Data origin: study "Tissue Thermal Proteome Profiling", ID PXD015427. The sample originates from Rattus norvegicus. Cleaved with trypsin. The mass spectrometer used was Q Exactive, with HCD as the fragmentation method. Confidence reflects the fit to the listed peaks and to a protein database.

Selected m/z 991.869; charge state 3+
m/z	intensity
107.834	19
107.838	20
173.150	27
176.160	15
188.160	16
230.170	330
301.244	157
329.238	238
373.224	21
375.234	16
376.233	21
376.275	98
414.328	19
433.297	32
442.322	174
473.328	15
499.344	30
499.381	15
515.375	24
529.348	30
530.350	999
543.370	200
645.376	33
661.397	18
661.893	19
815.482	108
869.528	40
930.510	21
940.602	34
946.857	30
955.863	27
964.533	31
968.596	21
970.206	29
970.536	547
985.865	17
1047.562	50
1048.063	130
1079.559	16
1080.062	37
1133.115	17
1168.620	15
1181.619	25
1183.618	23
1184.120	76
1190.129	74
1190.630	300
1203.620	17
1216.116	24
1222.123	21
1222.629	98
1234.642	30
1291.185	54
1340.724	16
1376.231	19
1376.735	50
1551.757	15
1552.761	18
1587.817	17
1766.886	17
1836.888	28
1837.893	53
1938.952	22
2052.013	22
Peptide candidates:
  [+229.1629]-VLTPTQVM[+15.9949]NRPSSISWDGLDPGK[+229.1629] picked at isotope +1, 85%
  none of these, 15%
Molecular formula: C125[13C]8H216N32[15N]2O40S | Theoretical neutral mass: 2971.5843 Da | Taxon: Rattus norvegicus | Stretches of unproven order: P4-Q6, M8-R10, P11-I14, S15-W16, G18-L19
Annotation:
intact tag	230.170
a1	301.244
b1	329.238
y1	376.275
a2	414.328
y2	433.297
b2	442.322
a3	515.375
y3	530.350
b3	543.370
y4	645.376
y6	815.482
b6	869.528
y7	930.510
a7	940.602
b7	968.596
precursor-CH4SO^3	970.206
precursor-CH4SO^3 isotope	970.536
precursor-NH3^3	985.865
b17^2	1079.559
b17^2 isotope	1080.062
y9	1203.620
b20^2	1222.123
b20^2 isotope	1222.629
y13	1587.817